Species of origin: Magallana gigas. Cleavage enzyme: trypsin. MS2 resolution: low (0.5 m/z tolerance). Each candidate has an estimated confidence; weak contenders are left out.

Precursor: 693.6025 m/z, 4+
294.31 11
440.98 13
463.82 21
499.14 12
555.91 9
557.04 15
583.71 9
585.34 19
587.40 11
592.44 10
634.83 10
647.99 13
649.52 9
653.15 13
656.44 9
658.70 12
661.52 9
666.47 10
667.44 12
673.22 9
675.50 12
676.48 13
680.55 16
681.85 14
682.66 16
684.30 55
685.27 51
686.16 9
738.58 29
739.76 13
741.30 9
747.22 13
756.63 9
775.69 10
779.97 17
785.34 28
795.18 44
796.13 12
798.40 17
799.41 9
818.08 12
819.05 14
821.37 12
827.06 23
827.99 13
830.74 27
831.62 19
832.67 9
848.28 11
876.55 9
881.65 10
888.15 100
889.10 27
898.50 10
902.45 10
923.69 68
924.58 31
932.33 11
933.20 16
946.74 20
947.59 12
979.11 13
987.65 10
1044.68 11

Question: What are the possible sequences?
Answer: {"ERVEAVNQADAIIHDTESKLEEFK": 0.99}

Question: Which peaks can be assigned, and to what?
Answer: y2 at 294.31, y12^2 at 738.58, y13^2 at 795.18, y14^2 at 830.74, y15^2 at 888.15, y16^2 at 923.69, y17^2 at 987.65, y18^2 at 1044.68, b5 at 585.34, b6 at 684.30, b7 at 798.40, b8^2 at 463.82, b17^2 at 946.74, b11^2 or y15^3 at 592.44, b7 M+1 at 799.41

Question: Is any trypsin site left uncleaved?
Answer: Cleavage did not occur after R2 and K19; the total is 2.

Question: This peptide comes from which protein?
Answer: Stress-70 protein, mitochondrial (CGI_10016162, K1P9D0), residues 593 to 616; the same sequence is also encoded elsewhere (other genes: 7).